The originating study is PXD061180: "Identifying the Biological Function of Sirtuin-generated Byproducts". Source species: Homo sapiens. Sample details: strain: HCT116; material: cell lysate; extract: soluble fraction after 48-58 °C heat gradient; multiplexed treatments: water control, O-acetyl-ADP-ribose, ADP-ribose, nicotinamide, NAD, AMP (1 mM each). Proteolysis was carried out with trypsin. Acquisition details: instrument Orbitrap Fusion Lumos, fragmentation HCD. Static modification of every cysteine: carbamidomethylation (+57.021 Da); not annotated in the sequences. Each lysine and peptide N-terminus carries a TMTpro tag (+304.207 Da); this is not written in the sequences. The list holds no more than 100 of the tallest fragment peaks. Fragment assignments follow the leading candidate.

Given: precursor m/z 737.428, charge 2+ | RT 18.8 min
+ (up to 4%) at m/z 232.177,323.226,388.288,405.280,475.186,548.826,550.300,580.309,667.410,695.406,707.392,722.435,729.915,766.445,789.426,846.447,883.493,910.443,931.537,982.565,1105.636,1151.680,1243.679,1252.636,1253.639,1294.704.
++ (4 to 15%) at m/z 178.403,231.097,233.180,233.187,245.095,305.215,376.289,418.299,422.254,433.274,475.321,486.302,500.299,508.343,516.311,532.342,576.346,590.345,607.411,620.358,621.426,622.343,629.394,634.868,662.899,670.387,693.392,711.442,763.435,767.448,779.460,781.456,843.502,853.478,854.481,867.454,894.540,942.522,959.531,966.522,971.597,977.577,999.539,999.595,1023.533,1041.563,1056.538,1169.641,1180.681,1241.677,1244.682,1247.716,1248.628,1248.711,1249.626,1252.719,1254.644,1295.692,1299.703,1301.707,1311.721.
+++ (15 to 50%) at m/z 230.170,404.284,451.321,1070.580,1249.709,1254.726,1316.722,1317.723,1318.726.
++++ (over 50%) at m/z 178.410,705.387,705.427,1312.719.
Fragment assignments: 305.215 = whole tag, 376.289 = a1, 404.284 = b1, 451.321 = y1, 475.321 = b2, 508.343 = y2, 532.342 = b3, 607.411 = y3, 667.410 = a4, 695.406 = b4, 722.435 = y4, 779.460 = y5, 867.454 = b6, 942.522 = y6, 966.522 = b7, 999.539 = y7, 1070.580 = y8
Possible sequences:
1. VAGYGDVGK, 99%
Modifications: only the fixed ones
Elemental formula: C54[13C]14H110N12[15N]4O19
Theoretical neutral mass: 1472.8484 Da
Protein match: Adenosylhomocysteinase (AHCY, P23526)
Location: 218-226
Termini: one end was not made by the enzyme
Order not fixed by the main ion series: none